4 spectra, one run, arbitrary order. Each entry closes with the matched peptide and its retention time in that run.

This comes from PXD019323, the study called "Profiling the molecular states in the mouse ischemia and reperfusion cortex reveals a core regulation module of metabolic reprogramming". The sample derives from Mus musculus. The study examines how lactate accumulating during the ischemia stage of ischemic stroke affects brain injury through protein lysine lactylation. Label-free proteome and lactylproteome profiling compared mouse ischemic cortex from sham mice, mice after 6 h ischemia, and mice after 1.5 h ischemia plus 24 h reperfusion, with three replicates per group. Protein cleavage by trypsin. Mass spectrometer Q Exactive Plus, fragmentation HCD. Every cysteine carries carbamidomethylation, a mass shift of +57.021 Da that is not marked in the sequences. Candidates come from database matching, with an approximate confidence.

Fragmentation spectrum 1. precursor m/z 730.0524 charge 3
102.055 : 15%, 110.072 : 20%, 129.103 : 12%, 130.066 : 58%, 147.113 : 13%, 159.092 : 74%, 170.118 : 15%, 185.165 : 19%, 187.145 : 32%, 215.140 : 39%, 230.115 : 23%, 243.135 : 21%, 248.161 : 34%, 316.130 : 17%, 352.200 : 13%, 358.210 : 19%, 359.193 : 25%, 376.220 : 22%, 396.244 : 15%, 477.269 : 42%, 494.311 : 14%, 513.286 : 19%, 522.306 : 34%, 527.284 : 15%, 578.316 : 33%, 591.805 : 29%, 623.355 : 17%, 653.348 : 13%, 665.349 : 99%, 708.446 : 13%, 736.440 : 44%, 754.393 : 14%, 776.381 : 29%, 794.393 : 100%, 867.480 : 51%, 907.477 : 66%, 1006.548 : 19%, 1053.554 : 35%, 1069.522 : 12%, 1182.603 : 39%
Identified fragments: 147.113 is y1 | 248.161 is y2 | 376.220 is y3 | 477.269 is y4 | 578.316 is y5 | 665.349 is y6 | 794.393 is y7 | 907.477 is y8 | 1006.548 is y9 | 215.140 is b2 | 522.306 is b5 | 736.440 is b6 | 867.480 is b7 | 1053.554 is b8 | 527.284 is b8++ | 1182.603 is b9 | 591.805 is b9++ | 129.103 is y1-H2O | 358.210 is y3-H2O | 359.193 is y3-NH3 | 776.381 is y7-H2O | 187.145 is a2 | 494.311 is a5 | 708.446 is a6 | 230.115 is TQ internal | 243.135 is LE internal | 316.130 is WE internal | 352.200 is HK[hydroxyisobutyryl] internal | 102.055 is E immonium | 110.072 is H immonium | 159.092 is W immonium
Likeliest peptide: LTGLHK[hydroxyisobutyryl]MWEVLESTTQTK
Confidence: 90%
RT (min): 44.1

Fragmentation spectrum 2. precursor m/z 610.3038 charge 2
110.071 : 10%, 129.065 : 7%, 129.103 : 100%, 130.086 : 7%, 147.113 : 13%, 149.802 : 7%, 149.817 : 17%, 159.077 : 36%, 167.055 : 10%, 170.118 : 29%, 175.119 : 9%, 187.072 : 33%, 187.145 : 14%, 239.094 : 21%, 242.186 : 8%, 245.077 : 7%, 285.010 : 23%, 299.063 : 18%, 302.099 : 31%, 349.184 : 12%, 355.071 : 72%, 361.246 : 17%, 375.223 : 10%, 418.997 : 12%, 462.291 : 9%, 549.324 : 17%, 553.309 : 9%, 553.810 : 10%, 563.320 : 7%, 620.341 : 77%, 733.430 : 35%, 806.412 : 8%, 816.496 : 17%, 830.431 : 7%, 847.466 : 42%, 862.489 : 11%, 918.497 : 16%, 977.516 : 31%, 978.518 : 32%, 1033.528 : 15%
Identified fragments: 175.119 is y1 | 349.184 is y3 | 563.320 is y4 | 620.341 is y5 | 733.430 is y6 | 847.466 is y7 | 918.497 is y8 | 1033.528 is y9 | 187.072 is b2 | 302.099 is b3 | 830.431 is y7-NH3 | 159.077 is a2
Likeliest peptide: DADANLGK[hydroxyisobutyryl]SSR
Confidence: 90%
RT (min): 10.1

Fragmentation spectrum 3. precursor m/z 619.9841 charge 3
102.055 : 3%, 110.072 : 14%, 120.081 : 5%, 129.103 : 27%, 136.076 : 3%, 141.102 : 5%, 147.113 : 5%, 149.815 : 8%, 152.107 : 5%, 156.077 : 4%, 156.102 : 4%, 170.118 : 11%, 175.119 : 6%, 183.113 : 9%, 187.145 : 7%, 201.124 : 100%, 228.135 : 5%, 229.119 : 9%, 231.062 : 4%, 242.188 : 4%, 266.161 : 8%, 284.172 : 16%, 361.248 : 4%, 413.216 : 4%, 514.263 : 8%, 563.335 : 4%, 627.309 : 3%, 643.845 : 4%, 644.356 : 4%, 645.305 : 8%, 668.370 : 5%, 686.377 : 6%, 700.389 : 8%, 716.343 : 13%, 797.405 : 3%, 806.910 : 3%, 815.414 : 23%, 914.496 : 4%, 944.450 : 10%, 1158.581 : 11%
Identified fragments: 147.113 is y1 | 284.172 is y2 | 413.216 is y3 | 514.263 is y4 | 645.305 is y5 | 716.343 is y6 | 815.414 is y7 | 944.450 is y8 | 1158.581 is y9 | 643.845 is y10++ | 700.389 is y11++ | 229.119 is b2 | 914.496 is b7 | 129.103 is y1-H2O | 266.161 is y2-H2O | 797.405 is y7-H2O | 806.910 is y13-NH3++ | 201.124 is a2 | 231.062 is DD internal | 242.188 is LK internal | 102.055 is E immonium | 110.072 is H immonium
Likeliest peptide: DLDDLKK[hydroxyisobutyryl]EVAMTEHK
Confidence: 85%
Alternatives: DLDDLK[hydroxyisobutyryl]KEVAMTEHK (prob. 5%)
RT (min): 22.6

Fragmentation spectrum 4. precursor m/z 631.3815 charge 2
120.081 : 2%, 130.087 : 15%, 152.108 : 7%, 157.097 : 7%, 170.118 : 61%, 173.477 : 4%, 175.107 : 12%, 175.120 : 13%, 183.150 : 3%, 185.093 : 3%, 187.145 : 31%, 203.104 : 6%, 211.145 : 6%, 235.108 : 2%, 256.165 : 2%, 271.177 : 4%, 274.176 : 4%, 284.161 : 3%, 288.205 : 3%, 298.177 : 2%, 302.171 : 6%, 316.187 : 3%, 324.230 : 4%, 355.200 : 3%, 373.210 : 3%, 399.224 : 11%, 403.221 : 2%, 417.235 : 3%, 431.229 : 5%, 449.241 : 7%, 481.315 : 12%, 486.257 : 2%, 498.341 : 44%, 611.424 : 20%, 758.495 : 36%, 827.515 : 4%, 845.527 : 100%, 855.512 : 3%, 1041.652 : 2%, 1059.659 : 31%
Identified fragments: 175.120 is y1 | 288.205 is y2 | 498.341 is y4 | 611.424 is y5 | 758.495 is y6 | 845.527 is y7 | 1059.659 is y8 | 203.104 is b2 | 417.235 is b3 | 271.177 is y2-NH3 | 481.315 is y4-NH3 | 827.515 is y7-H2O | 1041.652 is y8-H2O | 185.093 is b2-H2O | 399.224 is b3-H2O | 486.257 is b4-H2O | 175.107 is a2 | 183.150 is LP-CO internal | 211.145 is LP internal | 235.108 is SF internal | 274.176 is K[hydroxyisobutyryl]S-CO internal | 284.161 is K[hydroxyisobutyryl]S-H2O internal | 298.177 is TK[hydroxyisobutyryl]-H2O internal | 302.171 is K[hydroxyisobutyryl]S internal | 316.187 is TK[hydroxyisobutyryl] internal | 324.230 is LPL internal | 403.221 is TK[hydroxyisobutyryl]S internal | 431.229 is K[hydroxyisobutyryl]SF-H2O internal | 449.241 is K[hydroxyisobutyryl]SF internal | 120.081 is F immonium
Likeliest peptide: TTK[hydroxyisobutyryl]SFLPLLR
Confidence: 90%
RT (min): 40.9